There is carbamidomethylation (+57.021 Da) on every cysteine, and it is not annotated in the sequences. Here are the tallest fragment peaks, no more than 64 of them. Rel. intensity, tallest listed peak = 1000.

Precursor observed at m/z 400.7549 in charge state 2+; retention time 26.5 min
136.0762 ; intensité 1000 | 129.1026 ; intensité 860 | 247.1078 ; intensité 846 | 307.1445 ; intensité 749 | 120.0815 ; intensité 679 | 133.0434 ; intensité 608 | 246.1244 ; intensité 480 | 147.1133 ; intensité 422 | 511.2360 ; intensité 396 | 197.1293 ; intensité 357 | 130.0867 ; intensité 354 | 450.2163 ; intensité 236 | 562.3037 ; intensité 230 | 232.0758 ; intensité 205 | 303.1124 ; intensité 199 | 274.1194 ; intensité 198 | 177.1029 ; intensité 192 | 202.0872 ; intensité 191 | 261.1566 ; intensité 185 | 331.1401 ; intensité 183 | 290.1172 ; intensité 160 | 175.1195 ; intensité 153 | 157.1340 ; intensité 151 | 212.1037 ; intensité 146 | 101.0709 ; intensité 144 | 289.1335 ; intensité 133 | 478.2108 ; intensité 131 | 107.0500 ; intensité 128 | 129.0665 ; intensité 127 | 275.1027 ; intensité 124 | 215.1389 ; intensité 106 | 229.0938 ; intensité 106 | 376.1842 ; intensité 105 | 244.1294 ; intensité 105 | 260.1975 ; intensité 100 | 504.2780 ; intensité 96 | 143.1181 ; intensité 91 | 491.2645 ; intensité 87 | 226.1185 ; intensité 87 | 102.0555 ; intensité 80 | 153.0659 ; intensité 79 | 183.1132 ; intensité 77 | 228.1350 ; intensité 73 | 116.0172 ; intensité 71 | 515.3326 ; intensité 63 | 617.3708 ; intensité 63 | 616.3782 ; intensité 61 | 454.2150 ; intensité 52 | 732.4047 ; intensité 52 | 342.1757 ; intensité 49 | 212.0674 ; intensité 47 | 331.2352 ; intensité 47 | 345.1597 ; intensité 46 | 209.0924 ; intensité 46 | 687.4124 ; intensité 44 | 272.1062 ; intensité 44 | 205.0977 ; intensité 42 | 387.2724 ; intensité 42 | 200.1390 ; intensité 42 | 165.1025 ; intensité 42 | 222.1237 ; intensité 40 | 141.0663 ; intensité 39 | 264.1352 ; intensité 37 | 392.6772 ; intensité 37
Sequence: LATQIVR - 90%
Modifications: none | Chemical formula: C35H65N11O10 | Matched intensity: 5% | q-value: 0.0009 | Neutral mass: 799.495 Da
Annotated peaks:
136.0762 ; intensité 1000 n/a | 129.1026 ; intensité 860 n/a | 247.1078 ; intensité 846 n/a | 307.1445 ; intensité 749 n/a | 120.0815 ; intensité 679 n/a | 133.0434 ; intensité 608 n/a | 246.1244 ; intensité 480 n/a | 147.1133 ; intensité 422 n/a | 511.2360 ; intensité 396 n/a | 197.1293 ; intensité 357 n/a | 130.0867 ; intensité 354 n/a | 450.2163 ; intensité 236 n/a | 562.3037 ; intensité 230 n/a | 232.0758 ; intensité 205 n/a | 303.1124 ; intensité 199 n/a | 274.1194 ; intensité 198 n/a | 177.1029 ; intensité 192 n/a | 202.0872 ; intensité 191 n/a | 261.1566 ; intensité 185 n/a | 331.1401 ; intensité 183 n/a | 290.1172 ; intensité 160 n/a | 175.1195 ; intensité 153 y(1) | 157.1340 ; intensité 151 a(2) | 212.1037 ; intensité 146 n/a | 101.0709 ; intensité 144 imm(Q) | 289.1335 ; intensité 133 n/a | 478.2108 ; intensité 131 n/a | 107.0500 ; intensité 128 n/a | 129.0665 ; intensité 127 n/a | 275.1027 ; intensité 124 n/a | 215.1389 ; intensité 106 n/a | 229.0938 ; intensité 106 n/a | 376.1842 ; intensité 105 n/a | 244.1294 ; intensité 105 n/a | 260.1975 ; intensité 100 n/a | 504.2780 ; intensité 96 n/a | 143.1181 ; intensité 91 n/a | 491.2645 ; intensité 87 n/a | 226.1185 ; intensité 87 n/a | 102.0555 ; intensité 80 n/a | 153.0659 ; intensité 79 n/a | 183.1132 ; intensité 77 n/a | 228.1350 ; intensité 73 n/a | 116.0172 ; intensité 71 n/a | 515.3326 ; intensité 63 y(4) | 617.3708 ; intensité 63 n/a | 616.3782 ; intensité 61 y(5) | 454.2150 ; intensité 52 n/a | 732.4047 ; intensité 52 n/a | 342.1757 ; intensité 49 n/a | 212.0674 ; intensité 47 n/a | 331.2352 ; intensité 47 n/a | 345.1597 ; intensité 46 n/a | 209.0924 ; intensité 46 n/a | 687.4124 ; intensité 44 y(6) | 272.1062 ; intensité 44 n/a | 205.0977 ; intensité 42 n/a | 387.2724 ; intensité 42 y(3) | 200.1390 ; intensité 42 n/a | 165.1025 ; intensité 42 n/a | 222.1237 ; intensité 40 n/a | 141.0663 ; intensité 39 n/a | 264.1352 ; intensité 37 n/a | 392.6772 ; intensité 37 n/a

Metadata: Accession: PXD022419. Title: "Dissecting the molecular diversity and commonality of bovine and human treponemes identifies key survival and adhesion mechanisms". The sample: material: cell pellet. Protease: trypsin. Instrument | Q Exactive.